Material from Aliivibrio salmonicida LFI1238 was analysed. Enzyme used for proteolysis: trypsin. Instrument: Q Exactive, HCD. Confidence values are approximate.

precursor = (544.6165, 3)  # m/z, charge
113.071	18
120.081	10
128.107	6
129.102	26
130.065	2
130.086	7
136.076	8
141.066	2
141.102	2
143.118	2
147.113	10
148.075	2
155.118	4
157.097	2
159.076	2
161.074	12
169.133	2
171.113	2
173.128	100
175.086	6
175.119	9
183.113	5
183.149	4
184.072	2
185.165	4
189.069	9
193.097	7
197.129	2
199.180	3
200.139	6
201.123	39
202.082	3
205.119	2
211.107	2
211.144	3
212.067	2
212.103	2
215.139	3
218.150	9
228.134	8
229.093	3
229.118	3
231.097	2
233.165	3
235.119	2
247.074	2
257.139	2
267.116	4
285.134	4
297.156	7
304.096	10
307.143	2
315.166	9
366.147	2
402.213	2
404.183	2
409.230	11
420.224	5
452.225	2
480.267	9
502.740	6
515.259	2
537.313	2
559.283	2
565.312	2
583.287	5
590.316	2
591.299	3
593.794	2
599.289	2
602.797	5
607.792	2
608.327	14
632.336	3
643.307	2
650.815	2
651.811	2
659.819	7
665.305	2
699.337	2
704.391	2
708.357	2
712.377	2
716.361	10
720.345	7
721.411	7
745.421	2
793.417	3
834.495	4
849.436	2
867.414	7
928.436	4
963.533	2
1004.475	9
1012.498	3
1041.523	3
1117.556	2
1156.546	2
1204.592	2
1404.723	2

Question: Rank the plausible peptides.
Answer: TVINSIHFHYW(ox)AK
Confidence: 90%

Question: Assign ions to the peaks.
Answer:
147.113,y1
218.150,y2
420.224,y3
583.287,y4
720.345,y5
867.414,y6
1004.475,y7
502.740,y7^2+
1117.556,y8
559.283,y8^2+
1204.592,y9
602.797,y9^2+
659.819,y10^2+
716.361,y11^2+
201.123,b2
129.102,y1-H2O
130.086,y1-NH3
200.139,y2-H2O
402.213,y3-H2O
593.794,y9-H2O^2+
650.815,y10-H2O^2+
183.113,b2-H2O
699.337,b11-NH3^2+
173.128,a2
184.072,int(NS-H2O)
202.082,int(NS)
228.134,int(IN)
257.139,int(HF-CO)
285.134,int(HF)
297.156,int(INS-H2O)
315.166,int(INS)
366.147,int(YW(ox))
452.225,int(NSIH)
120.081,F immonium
136.076,Y immonium